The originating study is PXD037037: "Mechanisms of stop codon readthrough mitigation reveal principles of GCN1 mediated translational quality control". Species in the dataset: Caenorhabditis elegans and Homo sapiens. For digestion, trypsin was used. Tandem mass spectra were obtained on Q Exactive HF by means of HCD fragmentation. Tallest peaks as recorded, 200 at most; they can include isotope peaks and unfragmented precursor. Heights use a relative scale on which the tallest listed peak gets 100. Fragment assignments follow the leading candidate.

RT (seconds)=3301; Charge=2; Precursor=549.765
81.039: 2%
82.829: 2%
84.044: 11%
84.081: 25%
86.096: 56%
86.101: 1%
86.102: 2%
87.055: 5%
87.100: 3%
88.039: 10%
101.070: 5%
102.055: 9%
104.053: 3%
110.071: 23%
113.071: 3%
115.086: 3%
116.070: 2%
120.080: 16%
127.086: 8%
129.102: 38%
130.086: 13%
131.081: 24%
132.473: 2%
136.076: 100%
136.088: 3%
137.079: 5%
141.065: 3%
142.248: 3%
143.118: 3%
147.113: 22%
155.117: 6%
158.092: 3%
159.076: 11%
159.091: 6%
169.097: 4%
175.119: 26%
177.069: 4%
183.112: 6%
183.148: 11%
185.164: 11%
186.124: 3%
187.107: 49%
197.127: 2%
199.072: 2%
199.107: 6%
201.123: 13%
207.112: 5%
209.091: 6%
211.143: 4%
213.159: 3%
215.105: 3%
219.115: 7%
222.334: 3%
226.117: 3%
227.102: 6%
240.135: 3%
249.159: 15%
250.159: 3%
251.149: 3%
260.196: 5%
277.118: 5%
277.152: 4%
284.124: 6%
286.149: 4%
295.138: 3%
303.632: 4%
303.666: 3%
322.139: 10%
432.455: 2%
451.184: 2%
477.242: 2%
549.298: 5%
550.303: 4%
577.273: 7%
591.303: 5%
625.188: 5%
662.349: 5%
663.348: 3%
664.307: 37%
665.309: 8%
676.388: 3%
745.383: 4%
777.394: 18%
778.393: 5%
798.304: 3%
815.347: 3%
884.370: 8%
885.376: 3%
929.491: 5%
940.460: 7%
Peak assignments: y1 at 175.119, y4 at 577.273, y5 at 664.307, y6 at 777.394, y7 at 940.460, b2 at 159.076, b3 at 322.139, y1-NH3 at 158.092, y2-H2O at 286.149, b2-H2O at 141.065, a2 at 131.081, imm. L/I at 86.096, imm. Y at 136.076, imm. Y+i at 137.079, y5+i at 665.309, y6+i at 778.393
Proposed peptide: SAYLSC[Carbamidomethyl]LQ[Deamidated]R
Reliability: 95%
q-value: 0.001
Source protein: Coiled-coil domain-containing protein 127 (CCDC127, Q96BQ5)
Species: Homo sapiens
Measured neutral mass: 1097.515 Da
Residues whose order the peaks leave open: S1-A2, C6-Q8